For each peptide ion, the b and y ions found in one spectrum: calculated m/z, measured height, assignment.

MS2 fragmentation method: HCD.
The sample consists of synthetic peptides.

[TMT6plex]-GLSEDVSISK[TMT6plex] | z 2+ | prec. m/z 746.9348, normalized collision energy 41
287.192 33 b1
376.276 30 y1
400.276 20 b2
463.308 42 y2
487.308 12 b3
576.392 15 y3
616.350 14 b4
663.424 32 y4
731.377 100 b5
762.492 26 y5
830.446 26 b6
877.519 10 y6
917.478 37 b7
1006.562 5 y7
1030.562 11 b8
1093.594 10 y8
1117.594 7 b9

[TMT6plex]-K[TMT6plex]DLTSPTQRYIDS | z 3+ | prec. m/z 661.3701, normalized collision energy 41
106.050 2 y1
221.077 3 y2
294.218 6 b1^2+
327.166 4 y5^2+
351.731 100 b2^2+
408.273 11 b3^2+
458.797 12 b4^2+
497.224 1 y4
502.313 26 b5^2+
550.839 1 b6^2+
587.428 2 b1
601.363 9 b7^2+
653.325 2 y5
665.393 6 b8^2+
702.455 6 b2
743.443 1 b9^2+
781.384 1 y6
815.539 2 b3
882.432 3 y7
916.587 2 b4
979.484 7 y8
1003.619 2 b5
1066.516 3 y9
1167.564 4 y10
1280.648 5 y11
1395.675 1 y12

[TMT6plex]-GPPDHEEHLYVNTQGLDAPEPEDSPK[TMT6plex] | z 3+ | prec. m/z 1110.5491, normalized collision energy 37
287.192 11 b1
367.195 3 b5^2+
376.276 24 y1
384.244 3 b2
431.716 8 b6^2+
451.245 10 y6^2+
473.328 56 y2
496.238 29 b7^2+
560.361 72 y3
564.767 100 b8^2+
596.324 42 b4
621.309 68 b9^2+
675.387 15 y4
702.841 47 b10^2+
733.383 10 b5
752.375 18 b11^2+
804.430 3 y5
809.397 15 b12^2+
859.920 4 b13^2+
862.426 14 b6
901.483 58 y6
923.950 6 b14^2+
952.460 10 b15^2+
963.486 4 y16^2+
991.468 27 b7
1030.525 4 y7
1066.516 10 b17^2+
1101.560 3 y18^2+
1102.035 3 b18^2+
1127.578 33 y8
1198.615 12 y9
1241.611 7 b9
1313.642 4 y10
1404.675 4 b10
1483.748 2 y12

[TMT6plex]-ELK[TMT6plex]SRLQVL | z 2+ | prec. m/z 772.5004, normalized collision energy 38
231.170 13 y2
359.213 83 b1
458.797 9 b4^2+
472.297 17 b2
536.848 87 b5^2+
593.390 83 b6^2+
628.414 22 y5
657.419 100 b7^2+
706.953 43 b8^2+
715.446 35 y6
1072.688 35 b5
1185.788 43 y8

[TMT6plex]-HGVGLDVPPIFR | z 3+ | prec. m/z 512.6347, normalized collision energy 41
175.119 54 y1
184.118 9 b1^2+
212.629 17 b2^2+
290.674 33 b4^2+
315.192 26 y5^2+
322.187 7 y2
367.229 28 b1
404.729 42 b6^2+
424.251 49 b2
435.271 15 y3
523.319 36 b3
532.324 81 y4
580.340 60 b4
629.377 100 y5
693.424 5 b5
728.445 15 y6
808.451 72 b6
843.472 7 y7

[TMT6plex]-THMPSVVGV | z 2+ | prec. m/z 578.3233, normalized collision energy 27
118.086 3 y1
175.108 10 y2
274.176 14 y3
331.218 1 b1
348.689 4 b4^2+
392.205 44 b5^2+
441.739 100 b6^2+
468.277 12 b2
491.273 64 b7^2+
519.784 38 b8^2+
557.329 12 y6
599.317 44 b3
783.402 7 b5
882.471 24 b6
981.539 5 b7

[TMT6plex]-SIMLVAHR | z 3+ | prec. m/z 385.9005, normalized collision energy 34
156.593 6 y2^2+
175.119 40 y1
192.111 5 y3^2+
241.645 5 y4^2+
312.178 18 y2
317.202 32 b1
383.215 76 y3
430.286 100 b2
482.283 53 y4
561.327 89 b3
595.367 20 y5
674.411 23 b4
726.408 1 y6
773.479 1 b5